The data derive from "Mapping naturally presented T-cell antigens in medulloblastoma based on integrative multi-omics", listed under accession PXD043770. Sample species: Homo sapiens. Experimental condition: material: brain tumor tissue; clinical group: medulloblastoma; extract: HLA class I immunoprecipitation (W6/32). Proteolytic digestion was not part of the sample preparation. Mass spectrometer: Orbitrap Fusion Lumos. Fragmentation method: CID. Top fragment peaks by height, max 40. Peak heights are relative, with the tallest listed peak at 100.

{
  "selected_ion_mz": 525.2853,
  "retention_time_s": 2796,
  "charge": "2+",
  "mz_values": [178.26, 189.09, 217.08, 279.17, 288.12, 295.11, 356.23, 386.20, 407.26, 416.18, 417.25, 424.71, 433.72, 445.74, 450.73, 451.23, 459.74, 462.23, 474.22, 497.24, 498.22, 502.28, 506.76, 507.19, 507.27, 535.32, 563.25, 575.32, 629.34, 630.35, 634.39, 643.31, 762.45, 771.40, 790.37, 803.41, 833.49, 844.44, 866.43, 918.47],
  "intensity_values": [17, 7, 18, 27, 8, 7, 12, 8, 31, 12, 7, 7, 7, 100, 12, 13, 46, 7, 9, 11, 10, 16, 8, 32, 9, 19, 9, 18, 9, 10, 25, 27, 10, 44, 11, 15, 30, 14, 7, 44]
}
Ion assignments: a2 = 189.09 | b2 = 217.08 | y2 = 279.17 | b3 = 288.12 | int(VQK) = 356.23 | b7²⁺ = 386.20 | y3 = 407.26 | b4 = 416.18 | y7²⁺ = 417.25 | b8-H2O²⁺ = 450.73 | b8-NH3²⁺ = 451.23 | b8²⁺ = 459.74 | b5-H2O = 497.24 | b5-NH3 = 498.22 | y4 = 535.32 | y5 = 634.39 | b6 = 643.31 | y6 = 762.45 | b7 = 771.40 | y7 = 833.49 | b8 = 918.47
First choice: SEAQVQKFL
Estimated confidence: confident
Modifications: none
Formula: C47H76N12O15
Error: +0.7 ppm
Bond coverage: 7 of 8
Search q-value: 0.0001
From protein: Protein PRRC2C (PRRC2C, Q9Y520)
Measured neutral mass: 1048.556 Da
Residues the ladder does not order: S1-E2